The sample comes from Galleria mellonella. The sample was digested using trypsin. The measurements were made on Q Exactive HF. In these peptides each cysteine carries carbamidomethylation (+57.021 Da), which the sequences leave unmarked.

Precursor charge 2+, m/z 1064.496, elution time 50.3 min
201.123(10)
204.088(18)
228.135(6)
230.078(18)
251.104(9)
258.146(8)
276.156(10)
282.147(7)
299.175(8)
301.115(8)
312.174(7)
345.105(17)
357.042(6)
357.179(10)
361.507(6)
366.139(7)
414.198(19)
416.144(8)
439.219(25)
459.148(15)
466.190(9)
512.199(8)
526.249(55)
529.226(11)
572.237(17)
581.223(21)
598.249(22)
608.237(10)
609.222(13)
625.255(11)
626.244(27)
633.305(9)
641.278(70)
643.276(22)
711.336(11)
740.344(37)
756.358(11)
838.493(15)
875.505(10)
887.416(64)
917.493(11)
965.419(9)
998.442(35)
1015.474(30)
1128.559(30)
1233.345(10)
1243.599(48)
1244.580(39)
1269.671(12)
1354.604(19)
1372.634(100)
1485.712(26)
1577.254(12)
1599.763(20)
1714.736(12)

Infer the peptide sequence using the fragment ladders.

The uncharged mass of the precursor at m/z 1064.496 (2+) is 2126.977 Da.

Stepping through the y ions from the C-terminus, beginning from water plus a proton (19.018):
y2 276.156: +257.138 = maybe E + K, or R + T; order not shown
y3 439.219: +163.063 = Y
y4 526.249: +87.030 = S
y5 641.278: +115.029 = D
y6 740.344: +99.066 = V
y7 887.416: +147.072 = F
y8 1015.474: +128.058 = Q
y9 1128.559: +113.085 = L/I
y10 1243.599: +115.040 = D
y11 1372.634: +129.035 = E
y12 1485.712: +113.078 = L/I
y13 1599.763: +114.051 = N
MH+ exceeds the last y ion by 528.22, corresponding to a gap, left open

b ladder (N-terminus first), start = proton (1.007):
b? 299.175: +298.168 = a gap, left open
b? 414.198: +115.023 = D
b? 529.226: +115.028 = D
b? 643.276: +114.050 = N
b? 756.358: +113.082 = L/I

Sequence with mass gaps: <298.168>DDNLEDLQFVDSY<257.138>. Mass does not tell L from I, so L stands for either.

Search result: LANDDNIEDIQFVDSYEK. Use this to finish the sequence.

The gap of 298.168 is LAN, calculated 298.164.
The gap of 257.138 is EK, calculated 257.138.
Peptide mass: 2126.964 Da (calculated).

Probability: 0.99
Peak annotations:
228.135 int(NI)
230.078 int(ND)
251.104 int(SY)
258.146 y2-18
276.156 y2
282.147 b3-17
299.175 b3
301.115 int(AND)
345.105 int(NDD)
357.179 int(NIE)
414.198 b4
416.144 int(ANDD)
439.219 y3
459.148 int(NDDN)
512.199 b5-17
526.249 y4
529.226 b5
625.255 b6-18
626.244 b6-17
641.278 y5
643.276 b6
740.344 y6
756.358 b7
887.416 y7
998.442 y8-17
1015.474 y8
1128.559 y9
1243.599 y10
1354.604 y11-18
1372.634 y11
1485.712 y12
1599.763 y13